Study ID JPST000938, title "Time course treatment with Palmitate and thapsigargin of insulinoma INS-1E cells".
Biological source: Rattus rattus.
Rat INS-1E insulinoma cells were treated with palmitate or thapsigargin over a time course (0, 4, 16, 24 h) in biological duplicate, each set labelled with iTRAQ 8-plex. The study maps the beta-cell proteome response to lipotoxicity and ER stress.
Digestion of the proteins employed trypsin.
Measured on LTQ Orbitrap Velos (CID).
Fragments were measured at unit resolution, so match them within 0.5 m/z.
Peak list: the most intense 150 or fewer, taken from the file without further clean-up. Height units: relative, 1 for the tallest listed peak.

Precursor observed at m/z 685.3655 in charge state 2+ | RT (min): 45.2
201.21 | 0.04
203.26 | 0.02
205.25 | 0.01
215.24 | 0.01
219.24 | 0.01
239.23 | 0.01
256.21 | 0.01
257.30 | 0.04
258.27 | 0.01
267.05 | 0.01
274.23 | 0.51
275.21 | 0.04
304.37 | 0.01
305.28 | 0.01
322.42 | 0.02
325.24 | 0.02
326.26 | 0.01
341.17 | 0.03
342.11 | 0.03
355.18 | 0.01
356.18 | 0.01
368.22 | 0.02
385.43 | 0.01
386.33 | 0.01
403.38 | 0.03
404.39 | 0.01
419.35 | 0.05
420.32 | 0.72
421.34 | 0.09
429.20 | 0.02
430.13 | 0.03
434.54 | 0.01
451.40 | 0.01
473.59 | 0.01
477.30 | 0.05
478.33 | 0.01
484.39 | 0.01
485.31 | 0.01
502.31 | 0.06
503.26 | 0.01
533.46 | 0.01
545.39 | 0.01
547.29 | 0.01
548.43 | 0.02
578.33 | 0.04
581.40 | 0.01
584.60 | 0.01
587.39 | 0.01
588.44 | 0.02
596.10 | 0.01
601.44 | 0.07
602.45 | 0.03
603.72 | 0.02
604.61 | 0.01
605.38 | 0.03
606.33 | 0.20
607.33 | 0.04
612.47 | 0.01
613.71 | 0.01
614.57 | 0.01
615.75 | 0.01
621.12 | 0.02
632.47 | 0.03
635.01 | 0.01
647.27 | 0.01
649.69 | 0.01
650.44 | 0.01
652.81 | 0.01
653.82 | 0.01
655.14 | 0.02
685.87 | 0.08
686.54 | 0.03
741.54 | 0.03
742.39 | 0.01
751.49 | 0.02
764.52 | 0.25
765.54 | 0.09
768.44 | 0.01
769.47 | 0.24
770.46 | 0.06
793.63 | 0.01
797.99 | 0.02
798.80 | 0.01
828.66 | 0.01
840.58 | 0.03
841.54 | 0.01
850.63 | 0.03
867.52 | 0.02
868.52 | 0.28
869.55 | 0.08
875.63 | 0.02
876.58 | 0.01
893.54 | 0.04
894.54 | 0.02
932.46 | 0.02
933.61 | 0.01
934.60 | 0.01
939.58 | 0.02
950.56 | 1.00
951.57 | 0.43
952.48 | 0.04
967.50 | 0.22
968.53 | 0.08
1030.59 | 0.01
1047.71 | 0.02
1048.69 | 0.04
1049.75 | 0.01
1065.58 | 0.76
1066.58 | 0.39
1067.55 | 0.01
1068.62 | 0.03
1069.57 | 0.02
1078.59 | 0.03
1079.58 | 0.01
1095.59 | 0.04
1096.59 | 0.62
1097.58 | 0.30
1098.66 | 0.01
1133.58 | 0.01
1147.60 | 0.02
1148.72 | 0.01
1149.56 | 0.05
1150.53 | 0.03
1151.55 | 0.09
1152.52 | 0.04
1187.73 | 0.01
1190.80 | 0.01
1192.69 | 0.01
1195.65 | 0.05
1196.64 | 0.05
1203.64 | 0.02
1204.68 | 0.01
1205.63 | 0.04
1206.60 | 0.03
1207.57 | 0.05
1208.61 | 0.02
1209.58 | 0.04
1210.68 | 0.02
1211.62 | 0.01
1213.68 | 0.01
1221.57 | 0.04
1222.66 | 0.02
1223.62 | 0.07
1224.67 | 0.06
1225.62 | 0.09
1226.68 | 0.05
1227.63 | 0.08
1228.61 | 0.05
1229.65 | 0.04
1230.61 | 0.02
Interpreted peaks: 950.56 (y8) | 420.32 (b1) | 1096.59 (b7) | 274.23 (y2) | 951.57 (y8+i) | 1097.58 (b7+i) | 868.52 (b5) | 764.52 (y6) | 769.47 (b4) | 967.50 (b6) | 606.33 (b3) | 765.54 (y6+i) | 421.34 (b1+i) | 869.55 (b5+i) | 968.53 (b6+i) | 601.44 (y5) | 502.31 (y4) | 770.46 (b4+i) | 1195.65 (b8) | 477.30 (b2) | 257.30 (y2-17) | 607.33 (b3+i) | 893.54 (y7) | 578.33 (a3) | 1068.62 (a7) | 403.38 (y3) | 1078.59 (b7-18) | 602.45 (y5+i) | 894.54 (y7+i) | 1079.58 (b7-18+i) | 503.26 (y4+i) | 478.33 (b2+i) | 404.39 (y3+i)
What it could be:
1. (itraq8)-DGEYVVEVR (99%)
PTMs: an iTRAQ 8-plex tag on the N-terminus
Explained intensity: 60%
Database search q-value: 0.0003
Order not fixed by the main ion series: none